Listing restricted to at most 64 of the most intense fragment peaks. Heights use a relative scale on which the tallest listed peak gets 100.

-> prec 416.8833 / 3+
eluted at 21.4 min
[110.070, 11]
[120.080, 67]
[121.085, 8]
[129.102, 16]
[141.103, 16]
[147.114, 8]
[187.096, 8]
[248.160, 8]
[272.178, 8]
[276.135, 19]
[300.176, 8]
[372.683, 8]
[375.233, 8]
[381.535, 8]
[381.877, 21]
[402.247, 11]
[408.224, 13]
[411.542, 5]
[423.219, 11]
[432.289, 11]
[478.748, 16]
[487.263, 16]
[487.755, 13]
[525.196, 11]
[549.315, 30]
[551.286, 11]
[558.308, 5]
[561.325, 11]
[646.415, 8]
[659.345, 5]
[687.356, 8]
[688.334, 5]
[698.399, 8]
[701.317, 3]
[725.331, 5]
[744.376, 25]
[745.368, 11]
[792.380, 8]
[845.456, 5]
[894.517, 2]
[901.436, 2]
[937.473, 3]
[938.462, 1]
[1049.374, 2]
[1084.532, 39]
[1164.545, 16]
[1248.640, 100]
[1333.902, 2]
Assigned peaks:
mz,ion
110.070,imm(H)
120.080,imm(F)
121.085,imm(F) M+1
129.102,y1-H2O
147.114,y1
248.160,y2
276.135,b2
432.289,y4
478.748,y8-NH3++
487.263,y8++
551.286,y9++
561.325,y5
845.456,y7
1084.532,b9-H2O
1248.640,prec
ID: FQQFHEALTK
Est. probability: 99%
Other candidates: none
Formula: C58H85N15O16 | Source protein: Alpha-taxilin isoform X1 (LOC101506845, A0A1S2XZY0) | Protein positions: 336-345 | Taxon: Cicer arietinum | Measured neutral mass: 1247.628 Da | Order not fixed by the main ion series: F4-H5, A7-L8

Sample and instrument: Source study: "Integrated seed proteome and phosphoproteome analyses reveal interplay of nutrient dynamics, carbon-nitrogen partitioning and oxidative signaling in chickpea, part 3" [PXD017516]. The biological material was derived from Cicer arietinum. Phosphoproteome study of chickpea seeds across three sequential developmental phases (nutrient synthesis, accumulation and utilization), spanning the photoheterotrophic developing seed to mature and germinating seeds. TiO2-enriched phosphopeptides from each phase were analysed in triplicate. enzyme=trypsin. What were the spectra measured on? TripleTOF 6600.